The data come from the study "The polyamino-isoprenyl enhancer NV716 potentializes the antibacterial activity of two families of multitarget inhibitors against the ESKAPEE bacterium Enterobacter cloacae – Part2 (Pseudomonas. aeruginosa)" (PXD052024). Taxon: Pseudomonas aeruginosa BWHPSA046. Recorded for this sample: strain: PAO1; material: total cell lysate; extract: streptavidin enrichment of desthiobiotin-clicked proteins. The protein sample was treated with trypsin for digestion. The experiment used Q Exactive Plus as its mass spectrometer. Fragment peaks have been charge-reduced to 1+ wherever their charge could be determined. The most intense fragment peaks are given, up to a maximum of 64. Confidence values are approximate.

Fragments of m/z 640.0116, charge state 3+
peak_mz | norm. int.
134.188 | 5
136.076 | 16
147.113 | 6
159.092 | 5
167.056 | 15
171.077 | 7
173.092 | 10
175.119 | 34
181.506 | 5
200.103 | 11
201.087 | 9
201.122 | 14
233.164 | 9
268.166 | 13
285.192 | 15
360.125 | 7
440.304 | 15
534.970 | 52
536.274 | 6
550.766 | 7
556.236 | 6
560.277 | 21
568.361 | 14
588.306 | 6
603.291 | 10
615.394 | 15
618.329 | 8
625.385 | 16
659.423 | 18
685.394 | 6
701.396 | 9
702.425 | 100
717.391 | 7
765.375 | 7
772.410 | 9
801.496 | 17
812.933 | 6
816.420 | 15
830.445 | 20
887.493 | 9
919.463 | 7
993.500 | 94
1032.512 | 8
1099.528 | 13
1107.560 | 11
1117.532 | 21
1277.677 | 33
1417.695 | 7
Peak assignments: y1 175.119, b4 440.304, b5 568.361, y5 615.394, b6 625.385, y6-NH3 685.394, y6 702.425, b7 772.410, y7 801.496, b10-H2O 1099.528, b10 1117.532
Peptide candidates: {"RGLIQGM[Oxidation]EDTVSGK[Carbamyl]VIR": 0.90}
Mods: oxidation on M7 and carbamylation on K14
Formula: C79H140N26O27S
Precursor error: +1.4 ppm
Intensity explained: 34%
Bond coverage: 8 of 16
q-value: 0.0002
Source protein: Elongation factor G 1 (fusA, Q9HWD2)
Protein positions: 642-658
Observed mass: 1917.013 Da
Order not fixed by the main ion series: R1-I4, E8-T10, G13-I16